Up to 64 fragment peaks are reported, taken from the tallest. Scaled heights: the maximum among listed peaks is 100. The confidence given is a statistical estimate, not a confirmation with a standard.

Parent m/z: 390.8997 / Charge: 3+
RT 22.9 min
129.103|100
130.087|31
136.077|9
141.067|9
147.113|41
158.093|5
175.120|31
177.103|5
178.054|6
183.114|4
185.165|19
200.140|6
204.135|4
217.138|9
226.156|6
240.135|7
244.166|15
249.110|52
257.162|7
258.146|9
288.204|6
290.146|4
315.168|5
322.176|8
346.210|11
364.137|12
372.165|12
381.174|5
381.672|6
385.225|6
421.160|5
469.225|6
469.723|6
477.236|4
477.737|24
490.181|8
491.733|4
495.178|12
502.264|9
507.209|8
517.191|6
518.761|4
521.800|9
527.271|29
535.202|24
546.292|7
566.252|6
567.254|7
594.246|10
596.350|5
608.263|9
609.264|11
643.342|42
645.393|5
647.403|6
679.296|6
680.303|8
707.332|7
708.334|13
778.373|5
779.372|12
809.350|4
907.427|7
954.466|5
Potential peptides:
  KGTIKPEELR: 0.90
PTMs: none; Formula: C51H91N15O16; Explained intensity: 15%; Bond coverage: 5 of 9; Observed mass: 1169.677 Da
Peak identities:
- 158.093: y1-NH3
- 175.120: y1
- 288.204: y2
- 322.176: y5++
- 385.225: prec-NH3+++
- 521.800: y9++
- 546.292: y4
- 643.342: y5

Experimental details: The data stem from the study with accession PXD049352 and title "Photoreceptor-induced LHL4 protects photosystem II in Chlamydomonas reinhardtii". The sample comes from Chlamydomonas reinhardtii. Protease: trypsin. The data come from Orbitrap Exploris 480.